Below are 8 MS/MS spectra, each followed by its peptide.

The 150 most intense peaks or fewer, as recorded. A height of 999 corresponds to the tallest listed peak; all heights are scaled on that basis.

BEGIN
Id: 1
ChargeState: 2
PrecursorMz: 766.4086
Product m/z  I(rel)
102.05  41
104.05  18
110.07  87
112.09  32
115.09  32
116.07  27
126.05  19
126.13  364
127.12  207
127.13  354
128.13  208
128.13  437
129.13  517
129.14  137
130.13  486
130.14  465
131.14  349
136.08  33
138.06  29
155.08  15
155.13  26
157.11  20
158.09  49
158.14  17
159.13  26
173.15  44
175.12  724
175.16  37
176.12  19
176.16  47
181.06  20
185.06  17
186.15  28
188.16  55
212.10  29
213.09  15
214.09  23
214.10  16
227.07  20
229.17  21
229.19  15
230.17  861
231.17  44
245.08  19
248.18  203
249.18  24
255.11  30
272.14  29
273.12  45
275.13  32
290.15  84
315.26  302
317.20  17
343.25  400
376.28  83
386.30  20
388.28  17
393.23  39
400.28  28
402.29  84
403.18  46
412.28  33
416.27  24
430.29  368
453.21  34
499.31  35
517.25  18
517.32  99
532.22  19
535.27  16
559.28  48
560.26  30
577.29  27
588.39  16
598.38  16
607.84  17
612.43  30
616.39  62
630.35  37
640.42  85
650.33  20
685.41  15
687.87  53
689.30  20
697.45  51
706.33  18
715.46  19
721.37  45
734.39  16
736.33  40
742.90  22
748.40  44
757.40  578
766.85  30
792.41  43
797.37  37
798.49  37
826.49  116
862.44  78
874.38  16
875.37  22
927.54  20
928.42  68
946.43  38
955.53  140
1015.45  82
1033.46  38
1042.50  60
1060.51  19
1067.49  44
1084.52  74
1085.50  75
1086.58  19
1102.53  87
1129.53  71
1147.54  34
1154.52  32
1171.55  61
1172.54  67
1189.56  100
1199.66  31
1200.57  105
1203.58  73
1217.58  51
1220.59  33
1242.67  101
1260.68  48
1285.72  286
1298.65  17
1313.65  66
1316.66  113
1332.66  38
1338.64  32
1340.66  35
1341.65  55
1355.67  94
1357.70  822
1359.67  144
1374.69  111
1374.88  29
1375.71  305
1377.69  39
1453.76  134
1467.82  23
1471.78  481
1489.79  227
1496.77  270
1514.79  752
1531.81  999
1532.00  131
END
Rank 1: [+229.1629]-LSPLGEEMRDR
Match confidence: 0.99
Interpreted peaks:
1531.81 parent
230.17 whole tag
1357.70 b10
175.12 y1
757.40 parent-H2O++
129.13 reporter ion
130.13 reporter ion
130.14 reporter ion
128.13 reporter ion
343.25 b1
430.29 b2
126.13 reporter ion
127.13 reporter ion
131.14 reporter ion
315.26 a1
128.13 reporter ion
127.12 reporter ion
955.53 b7
129.14 reporter ion
826.49 b6
1242.67 b9
1189.56 y10
1102.53 y9
640.42 b4
402.29 a2
290.15 y2
1085.50 y9-NH3
1084.52 y9-H2O
1172.54 y10-NH3
1171.55 y10-H2O
697.45 b5
158.09 y1-NH3
559.28 y4-H2O
403.18 int MRD
273.12 y2-NH3
231.17 whole tag isotope
102.05 imm(E)
798.49 a6
1340.66 b10-NH3
412.28 b2-H2O
112.09 imm(R-NH3)
612.43 a4
560.26 y4-NH3
272.14 y2-H2O
577.29 y4
875.37 y7-NH3
689.30 y5-NH3
157.11 y1-H2O
927.54 a7
532.22 int EMRD
176.12 y1 isotope
104.05 imm(M)
706.33 y5
874.38 y7-H2O

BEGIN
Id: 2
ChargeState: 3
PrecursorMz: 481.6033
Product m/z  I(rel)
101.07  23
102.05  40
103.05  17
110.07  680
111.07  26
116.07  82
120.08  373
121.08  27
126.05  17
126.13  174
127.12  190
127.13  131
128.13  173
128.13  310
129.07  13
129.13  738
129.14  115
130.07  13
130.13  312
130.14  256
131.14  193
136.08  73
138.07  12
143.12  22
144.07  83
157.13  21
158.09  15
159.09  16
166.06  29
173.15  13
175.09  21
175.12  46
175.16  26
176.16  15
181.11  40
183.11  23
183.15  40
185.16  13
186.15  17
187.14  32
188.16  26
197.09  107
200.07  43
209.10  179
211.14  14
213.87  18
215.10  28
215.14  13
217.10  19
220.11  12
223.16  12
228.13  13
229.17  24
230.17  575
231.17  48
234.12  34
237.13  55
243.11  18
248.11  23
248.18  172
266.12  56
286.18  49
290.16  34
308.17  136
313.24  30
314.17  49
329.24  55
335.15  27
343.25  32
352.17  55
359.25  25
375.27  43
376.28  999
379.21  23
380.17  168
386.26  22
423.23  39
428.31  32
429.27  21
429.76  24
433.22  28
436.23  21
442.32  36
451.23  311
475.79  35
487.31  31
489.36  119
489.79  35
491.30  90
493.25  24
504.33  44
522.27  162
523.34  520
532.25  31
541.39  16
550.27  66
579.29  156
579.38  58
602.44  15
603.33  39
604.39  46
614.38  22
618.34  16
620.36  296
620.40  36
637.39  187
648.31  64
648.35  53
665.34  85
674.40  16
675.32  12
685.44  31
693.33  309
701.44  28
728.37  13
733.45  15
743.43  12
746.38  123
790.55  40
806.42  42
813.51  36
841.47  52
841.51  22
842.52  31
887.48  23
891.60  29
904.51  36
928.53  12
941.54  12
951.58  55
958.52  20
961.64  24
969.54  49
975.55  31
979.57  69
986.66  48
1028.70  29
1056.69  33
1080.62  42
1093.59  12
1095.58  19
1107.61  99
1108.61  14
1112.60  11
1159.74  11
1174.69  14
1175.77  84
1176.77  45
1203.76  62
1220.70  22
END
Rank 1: [+42.0106]-TAVHAGNINFK[+229.1629]
Match confidence: 0.99
Interpreted peaks:
376.28 y1
129.13 reporter ion
110.07 imm(H)
230.17 whole tag
523.34 y2
120.08 imm(F)
130.13 reporter ion
451.23 b4
128.13 reporter ion
693.33 b7
620.36 y3-NH3
130.14 reporter ion
131.14 reporter ion
127.12 reporter ion
637.39 y3
209.10 int HA
126.13 reporter ion
128.13 reporter ion
380.17 int HAGN
522.27 b5
579.29 b6
308.17 int AVH
127.13 reporter ion
129.14 reporter ion
197.09 b2-H2O
665.34 a7
144.07 b1
116.07 a1
266.12 int HAG
237.13 int VH
286.18 a3
314.17 b3
231.17 whole tag isotope
806.42 b8
181.11 int HA-CO
423.23 a4
904.51 y6-NH3
975.55 y7-NH3
433.22 b4-H2O
215.10 b2
121.08 imm(F) isotope
111.07 imm(H) isotope
359.25 y1-NH3
101.07 int AG-CO
379.21 int AVHA
243.11 int AGN
733.45 y4-NH3
129.07 int AG
228.13 int NI
675.32 b7-H2O
1112.60 y8-NH3

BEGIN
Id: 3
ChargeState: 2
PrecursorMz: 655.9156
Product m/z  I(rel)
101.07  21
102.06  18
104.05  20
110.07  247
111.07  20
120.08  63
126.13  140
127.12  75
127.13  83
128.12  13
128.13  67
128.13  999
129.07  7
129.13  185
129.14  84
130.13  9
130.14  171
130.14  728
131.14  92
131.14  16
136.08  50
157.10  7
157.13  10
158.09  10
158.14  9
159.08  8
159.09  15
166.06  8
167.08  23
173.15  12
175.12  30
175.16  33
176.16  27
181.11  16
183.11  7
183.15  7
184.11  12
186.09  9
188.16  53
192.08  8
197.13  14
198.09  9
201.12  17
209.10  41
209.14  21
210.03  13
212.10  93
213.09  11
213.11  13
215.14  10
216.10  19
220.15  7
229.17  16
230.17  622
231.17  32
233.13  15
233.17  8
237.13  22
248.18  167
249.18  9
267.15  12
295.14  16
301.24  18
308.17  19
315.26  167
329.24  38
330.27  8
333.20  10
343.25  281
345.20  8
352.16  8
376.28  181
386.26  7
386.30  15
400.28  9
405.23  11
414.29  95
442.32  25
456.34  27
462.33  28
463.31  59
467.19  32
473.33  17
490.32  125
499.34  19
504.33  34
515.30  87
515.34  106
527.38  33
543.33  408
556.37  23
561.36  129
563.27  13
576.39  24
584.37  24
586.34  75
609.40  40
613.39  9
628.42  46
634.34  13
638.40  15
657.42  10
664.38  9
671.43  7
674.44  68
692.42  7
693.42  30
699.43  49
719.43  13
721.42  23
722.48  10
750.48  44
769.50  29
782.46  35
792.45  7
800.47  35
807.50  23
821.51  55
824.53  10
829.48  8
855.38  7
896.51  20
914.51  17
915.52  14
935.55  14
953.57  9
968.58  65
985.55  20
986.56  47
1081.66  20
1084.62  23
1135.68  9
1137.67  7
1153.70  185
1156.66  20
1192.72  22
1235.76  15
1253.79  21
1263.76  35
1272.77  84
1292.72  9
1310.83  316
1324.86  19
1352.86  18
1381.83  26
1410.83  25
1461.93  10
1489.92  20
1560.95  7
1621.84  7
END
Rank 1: [+229.1629]-LFFLGQK[+229.1629]
Match confidence: 0.99
Interpreted peaks:
128.13 reporter ion
130.14 reporter ion
230.17 whole tag
1310.83 parent
343.25 b1
129.13 reporter ion
376.28 y1
130.14 reporter ion
315.26 a1
126.13 reporter ion
561.36 y3
490.32 b2
131.14 reporter ion
129.14 reporter ion
127.13 reporter ion
127.12 reporter ion
674.44 y4
128.13 reporter ion
968.58 y6
120.08 imm(F)
821.51 y5
750.48 b4
609.40 a3
504.33 y2
231.17 whole tag isotope
462.33 a2
807.50 b5
101.07 imm(Q)
131.14 reporter ion
935.55 b6
128.12 reporter ion
722.48 a4
130.13 reporter ion

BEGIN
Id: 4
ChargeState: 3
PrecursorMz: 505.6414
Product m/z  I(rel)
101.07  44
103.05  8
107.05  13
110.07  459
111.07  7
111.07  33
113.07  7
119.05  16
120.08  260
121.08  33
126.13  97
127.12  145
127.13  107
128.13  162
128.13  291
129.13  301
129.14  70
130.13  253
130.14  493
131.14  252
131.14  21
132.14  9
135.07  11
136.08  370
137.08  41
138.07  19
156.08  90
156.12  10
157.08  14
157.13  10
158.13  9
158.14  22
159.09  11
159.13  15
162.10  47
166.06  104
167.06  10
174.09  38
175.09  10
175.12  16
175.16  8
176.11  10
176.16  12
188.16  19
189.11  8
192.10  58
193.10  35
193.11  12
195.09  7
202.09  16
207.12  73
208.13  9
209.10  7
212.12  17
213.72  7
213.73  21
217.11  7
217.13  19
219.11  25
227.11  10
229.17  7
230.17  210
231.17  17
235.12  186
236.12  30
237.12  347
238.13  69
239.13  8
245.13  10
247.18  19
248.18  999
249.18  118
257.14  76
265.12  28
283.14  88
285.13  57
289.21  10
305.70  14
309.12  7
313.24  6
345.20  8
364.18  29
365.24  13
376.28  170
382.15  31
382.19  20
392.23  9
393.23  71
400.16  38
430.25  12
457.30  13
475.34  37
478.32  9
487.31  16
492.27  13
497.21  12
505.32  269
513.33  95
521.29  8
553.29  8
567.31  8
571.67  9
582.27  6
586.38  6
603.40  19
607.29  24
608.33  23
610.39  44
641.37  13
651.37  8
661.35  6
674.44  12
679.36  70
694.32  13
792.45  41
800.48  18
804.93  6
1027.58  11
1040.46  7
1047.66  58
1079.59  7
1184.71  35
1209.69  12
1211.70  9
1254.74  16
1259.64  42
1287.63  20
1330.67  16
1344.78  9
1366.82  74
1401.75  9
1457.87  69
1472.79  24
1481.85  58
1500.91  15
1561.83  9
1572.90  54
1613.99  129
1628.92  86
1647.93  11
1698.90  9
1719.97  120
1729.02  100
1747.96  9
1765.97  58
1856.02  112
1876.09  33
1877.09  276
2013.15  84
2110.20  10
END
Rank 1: [+229.1629]-YQSALLPHK[+229.1629]
Match confidence: 0.99
Interpreted peaks:
130.14 reporter ion
110.07 imm(H)
136.08 imm(Y)
129.13 reporter ion
128.13 reporter ion
130.13 reporter ion
131.14 reporter ion
230.17 whole tag
376.28 y1
128.13 reporter ion
127.12 reporter ion
127.13 reporter ion
126.13 reporter ion
513.33 y2
393.23 b1
679.36 b4
129.14 reporter ion
610.39 y3
101.07 imm(Q)
137.08 imm(Y) isotope
792.45 b5
111.07 imm(H) isotope
608.33 b3
131.14 reporter ion
231.17 whole tag isotope
305.70 y3++
365.24 a1
132.14 reporter ion isotope
521.29 b2
651.37 a4
661.35 b4-H2O

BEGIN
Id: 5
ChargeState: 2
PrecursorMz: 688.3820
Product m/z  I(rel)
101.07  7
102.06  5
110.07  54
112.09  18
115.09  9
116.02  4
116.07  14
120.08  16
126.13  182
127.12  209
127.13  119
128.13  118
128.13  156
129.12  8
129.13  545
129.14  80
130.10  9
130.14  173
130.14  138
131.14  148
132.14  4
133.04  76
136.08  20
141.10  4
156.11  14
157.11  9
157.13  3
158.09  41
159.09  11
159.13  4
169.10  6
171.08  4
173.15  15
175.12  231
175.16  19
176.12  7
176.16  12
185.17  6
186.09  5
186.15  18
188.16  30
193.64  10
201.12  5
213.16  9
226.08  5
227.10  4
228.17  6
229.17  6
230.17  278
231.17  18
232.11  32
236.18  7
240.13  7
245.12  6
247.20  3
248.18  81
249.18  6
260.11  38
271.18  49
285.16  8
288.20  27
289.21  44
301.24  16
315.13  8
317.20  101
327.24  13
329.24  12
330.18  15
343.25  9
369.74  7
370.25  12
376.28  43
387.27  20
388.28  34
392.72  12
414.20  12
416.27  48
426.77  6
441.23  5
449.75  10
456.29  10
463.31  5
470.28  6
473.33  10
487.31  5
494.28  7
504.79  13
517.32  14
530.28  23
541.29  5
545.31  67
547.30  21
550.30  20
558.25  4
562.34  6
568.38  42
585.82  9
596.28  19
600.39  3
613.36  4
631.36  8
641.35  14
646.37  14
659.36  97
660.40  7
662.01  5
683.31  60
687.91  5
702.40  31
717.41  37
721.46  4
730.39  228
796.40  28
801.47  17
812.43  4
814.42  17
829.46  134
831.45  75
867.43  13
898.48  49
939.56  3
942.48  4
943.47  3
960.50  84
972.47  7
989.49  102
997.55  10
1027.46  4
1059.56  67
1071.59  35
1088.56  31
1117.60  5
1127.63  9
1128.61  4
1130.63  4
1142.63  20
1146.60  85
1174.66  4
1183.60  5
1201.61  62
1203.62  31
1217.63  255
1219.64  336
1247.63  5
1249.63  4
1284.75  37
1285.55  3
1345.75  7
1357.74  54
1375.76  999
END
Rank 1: [+229.1629]-SVENAVC[+57.0215]VLR
Match confidence: 0.99
Interpreted peaks:
1375.76 parent
129.13 reporter ion
230.17 whole tag
175.12 y1
730.39 b5
127.12 reporter ion
126.13 reporter ion
130.14 reporter ion
128.13 reporter ion
131.14 reporter ion
130.14 reporter ion
829.46 b6
127.13 reporter ion
128.13 reporter ion
989.49 b7
317.20 b1
659.36 b4
960.50 y8
129.14 reporter ion
133.04 imm(C(cam))
831.45 y7
545.31 b3
1059.56 y9
271.18 y2-NH3
416.27 b2
289.21 a1
158.09 y1-NH3
717.41 y6
388.28 a2
1088.56 b8
702.40 a5
288.20 y2
547.30 y4
387.27 y3
231.17 whole tag isotope
112.09 imm(R-NH3)
814.42 y7-NH3
801.47 a6
646.37 y5
517.32 a3
641.35 b4-H2O
370.25 y3-NH3
414.20 int VENA
157.11 y1-H2O
631.36 a4
285.16 int NAV
315.13 int ENA
972.47 b7-NH3
176.12 y1 isotope
102.06 imm(E)
812.43 b6-NH3
942.48 y8-H2O
132.14 reporter ion isotope
943.47 y8-NH3

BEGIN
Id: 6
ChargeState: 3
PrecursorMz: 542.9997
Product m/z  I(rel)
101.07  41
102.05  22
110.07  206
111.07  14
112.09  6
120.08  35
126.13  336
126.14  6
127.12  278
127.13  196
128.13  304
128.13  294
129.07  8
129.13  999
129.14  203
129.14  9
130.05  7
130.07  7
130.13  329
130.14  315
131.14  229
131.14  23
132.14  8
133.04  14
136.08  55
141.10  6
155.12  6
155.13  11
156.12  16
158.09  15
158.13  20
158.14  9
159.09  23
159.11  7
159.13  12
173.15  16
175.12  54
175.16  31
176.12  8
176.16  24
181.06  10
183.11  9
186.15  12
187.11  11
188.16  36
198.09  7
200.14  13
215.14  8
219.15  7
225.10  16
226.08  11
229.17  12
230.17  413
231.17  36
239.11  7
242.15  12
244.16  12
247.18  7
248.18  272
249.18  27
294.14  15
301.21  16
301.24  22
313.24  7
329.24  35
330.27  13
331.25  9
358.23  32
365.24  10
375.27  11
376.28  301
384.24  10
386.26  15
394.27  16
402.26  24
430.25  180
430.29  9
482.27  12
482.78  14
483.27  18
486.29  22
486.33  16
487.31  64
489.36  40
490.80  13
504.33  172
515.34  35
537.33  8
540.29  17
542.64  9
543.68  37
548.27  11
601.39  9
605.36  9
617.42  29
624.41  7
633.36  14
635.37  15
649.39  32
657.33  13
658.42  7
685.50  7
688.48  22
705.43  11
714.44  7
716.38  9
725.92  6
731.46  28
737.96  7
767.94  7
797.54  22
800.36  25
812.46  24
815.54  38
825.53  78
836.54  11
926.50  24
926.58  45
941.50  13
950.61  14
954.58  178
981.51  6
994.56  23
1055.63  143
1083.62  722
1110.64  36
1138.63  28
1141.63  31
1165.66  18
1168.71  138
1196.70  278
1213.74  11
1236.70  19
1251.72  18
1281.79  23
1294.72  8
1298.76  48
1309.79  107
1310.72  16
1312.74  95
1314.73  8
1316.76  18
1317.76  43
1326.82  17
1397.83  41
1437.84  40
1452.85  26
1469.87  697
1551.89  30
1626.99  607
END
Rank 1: [+229.1629]-VK[+229.1629]EYC[+57.0215]LK[+229.1629]
Match confidence: 0.90
Interpreted peaks:
129.13 reporter ion
1626.99 parent
230.17 whole tag
126.13 reporter ion
130.13 reporter ion
130.14 reporter ion
128.13 reporter ion
376.28 y1
128.13 reporter ion
127.12 reporter ion
131.14 reporter ion
129.14 reporter ion
127.13 reporter ion
136.08 imm(Y)
1298.76 y6
489.36 y2
815.54 b3
1110.64 a5
231.17 whole tag isotope
329.24 b1
649.39 y3
1138.63 b5
812.46 y4
131.14 reporter ion
102.05 imm(E)
301.24 a1
1251.72 b6
133.04 imm(C(cam))
941.50 y5
129.14 reporter ion
132.14 reporter ion isotope

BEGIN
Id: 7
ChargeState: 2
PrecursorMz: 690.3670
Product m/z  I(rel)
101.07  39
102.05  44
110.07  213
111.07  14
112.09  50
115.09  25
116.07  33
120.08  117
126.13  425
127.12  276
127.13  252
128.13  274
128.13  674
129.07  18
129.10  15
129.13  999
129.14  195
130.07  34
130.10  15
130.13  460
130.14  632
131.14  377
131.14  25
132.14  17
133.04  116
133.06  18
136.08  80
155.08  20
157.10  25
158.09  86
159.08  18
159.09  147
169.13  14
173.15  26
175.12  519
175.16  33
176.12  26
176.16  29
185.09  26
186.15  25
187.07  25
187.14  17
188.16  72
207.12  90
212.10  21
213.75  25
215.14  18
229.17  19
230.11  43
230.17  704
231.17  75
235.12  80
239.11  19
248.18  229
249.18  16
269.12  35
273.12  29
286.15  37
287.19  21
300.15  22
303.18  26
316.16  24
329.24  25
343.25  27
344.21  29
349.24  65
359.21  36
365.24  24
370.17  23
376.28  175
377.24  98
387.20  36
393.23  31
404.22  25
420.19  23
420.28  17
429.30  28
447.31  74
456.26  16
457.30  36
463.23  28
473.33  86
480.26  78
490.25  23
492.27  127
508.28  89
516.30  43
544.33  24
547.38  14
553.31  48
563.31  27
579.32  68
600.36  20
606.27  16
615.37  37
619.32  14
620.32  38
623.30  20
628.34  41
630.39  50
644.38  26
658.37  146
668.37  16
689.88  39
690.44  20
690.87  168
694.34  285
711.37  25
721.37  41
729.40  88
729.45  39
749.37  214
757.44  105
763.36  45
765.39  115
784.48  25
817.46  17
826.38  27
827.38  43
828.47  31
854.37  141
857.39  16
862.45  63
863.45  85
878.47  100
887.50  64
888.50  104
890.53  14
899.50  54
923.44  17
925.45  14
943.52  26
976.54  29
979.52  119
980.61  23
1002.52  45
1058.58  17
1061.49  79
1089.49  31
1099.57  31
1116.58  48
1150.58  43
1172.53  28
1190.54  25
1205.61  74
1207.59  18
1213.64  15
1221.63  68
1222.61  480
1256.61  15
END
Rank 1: [+229.1629]-GGISNVWFDR
Match confidence: 0.99
Interpreted peaks:
129.13 reporter ion
230.17 whole tag
128.13 reporter ion
130.14 reporter ion
175.12 y1
130.13 reporter ion
126.13 reporter ion
131.14 reporter ion
127.12 reporter ion
128.13 reporter ion
127.13 reporter ion
129.14 reporter ion
159.09 imm(W)
658.37 b5
120.08 imm(F)
757.44 b6
158.09 y1-NH3
231.17 whole tag isotope
1205.61 b9
112.09 imm(R-NH3)
729.45 a6
457.30 b3
273.12 y2-NH3
344.21 b2
429.30 a3
176.12 y1 isotope
943.52 b7
131.14 reporter ion
544.33 b4
420.19 y3-NH3
287.19 b1
623.30 y4
132.14 reporter ion isotope
923.44 y7
606.27 y4-NH3

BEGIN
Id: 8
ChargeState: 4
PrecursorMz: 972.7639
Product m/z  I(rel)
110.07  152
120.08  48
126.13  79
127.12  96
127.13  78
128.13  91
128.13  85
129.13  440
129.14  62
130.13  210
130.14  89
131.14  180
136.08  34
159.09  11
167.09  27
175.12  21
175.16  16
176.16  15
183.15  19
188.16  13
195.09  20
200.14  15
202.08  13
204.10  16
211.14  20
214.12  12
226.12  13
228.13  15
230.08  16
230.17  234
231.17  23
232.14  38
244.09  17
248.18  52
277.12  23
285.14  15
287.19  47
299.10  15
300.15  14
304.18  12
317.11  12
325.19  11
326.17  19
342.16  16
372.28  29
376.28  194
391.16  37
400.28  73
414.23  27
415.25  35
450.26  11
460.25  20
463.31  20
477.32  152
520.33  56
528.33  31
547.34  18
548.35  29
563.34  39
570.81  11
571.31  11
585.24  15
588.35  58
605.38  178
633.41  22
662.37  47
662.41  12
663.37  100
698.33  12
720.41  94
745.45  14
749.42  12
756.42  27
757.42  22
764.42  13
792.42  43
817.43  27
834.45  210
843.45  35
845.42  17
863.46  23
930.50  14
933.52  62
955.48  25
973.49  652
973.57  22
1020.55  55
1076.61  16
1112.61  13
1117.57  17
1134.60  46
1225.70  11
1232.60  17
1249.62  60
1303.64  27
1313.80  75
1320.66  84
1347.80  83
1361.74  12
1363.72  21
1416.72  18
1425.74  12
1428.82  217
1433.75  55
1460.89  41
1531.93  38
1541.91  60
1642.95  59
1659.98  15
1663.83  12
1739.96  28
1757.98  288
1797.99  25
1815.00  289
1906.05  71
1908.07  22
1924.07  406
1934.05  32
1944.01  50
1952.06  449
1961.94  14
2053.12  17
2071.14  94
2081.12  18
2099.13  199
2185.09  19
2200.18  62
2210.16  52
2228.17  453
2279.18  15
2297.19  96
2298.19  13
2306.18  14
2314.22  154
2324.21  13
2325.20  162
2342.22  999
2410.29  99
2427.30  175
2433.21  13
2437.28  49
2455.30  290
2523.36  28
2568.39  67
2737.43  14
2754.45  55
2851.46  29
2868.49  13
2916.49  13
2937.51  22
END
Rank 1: [+229.1629]-GQINNSIK[+229.1629]DLTDGHFENILADNSVNDQTK[+229.1629]
Match confidence: 0.99
Interpreted peaks:
2342.22 b17
2228.17 b16
1952.06 b14
129.13 reporter ion
1924.07 a14
2455.30 b18
1815.00 b13
1757.98 b12
230.17 whole tag
1428.82 b9
130.13 reporter ion
834.45 y5
2099.13 b15
376.28 y1
131.14 reporter ion
605.38 y3
2427.30 a18
2325.20 b17-NH3
2314.22 a17
477.32 y2
110.07 imm(H)
127.12 reporter ion
720.41 y4
2071.14 a15
128.13 reporter ion
130.14 reporter ion
128.13 reporter ion
1320.66 y10
126.13 reporter ion
127.13 reporter ion
1313.80 b8
2568.39 b19
2200.18 a16
129.14 reporter ion
933.52 y6
1249.62 y9
1541.91 b10
1642.95 b11
588.35 y3-NH3
1020.55 y7
1433.75 y11
2754.45 b21
2210.16 b16-H2O
2437.28 b18-H2O
120.08 imm(F)
287.19 b1
1134.60 y8
391.16 int FEN
843.45 b6
415.25 b2
1934.05 b14-H2O
528.33 b3
2851.46 b22-NH3
1739.96 b12-H2O
756.42 b5
167.09 int GH-CO
1303.64 y10-NH3
817.43 y5-NH3
1797.99 b13-NH3
231.17 whole tag isotope
277.12 int FE
757.42 b5 isotope
2937.51 b23-H2O
195.09 int GH
1416.72 y11-NH3
2081.12 b15-H2O
1232.60 y9-NH3
244.09 int EN
1117.57 y8-NH3
230.08 int DN
342.16 int GHF
285.14 int HF
228.13 int IN
299.10 int DNS-H2O
200.14 int IN-CO
2737.43 b21-NH3
2868.49 b22
202.08 int NS
2324.21 b17-H2O
1425.74 b22-H2O++
317.11 int DNS
214.12 int VN

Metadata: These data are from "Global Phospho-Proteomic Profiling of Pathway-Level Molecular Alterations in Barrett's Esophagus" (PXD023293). Biological source: Homo sapiens. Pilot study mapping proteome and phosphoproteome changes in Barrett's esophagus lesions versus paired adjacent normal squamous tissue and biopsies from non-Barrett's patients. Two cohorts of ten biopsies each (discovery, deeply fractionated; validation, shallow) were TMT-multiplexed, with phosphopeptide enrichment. Protease used: trypsin. Tandem mass spectra were obtained on Q Exactive HF-X. Fragments with a clear isotope pattern were recalculated as singly charged ions.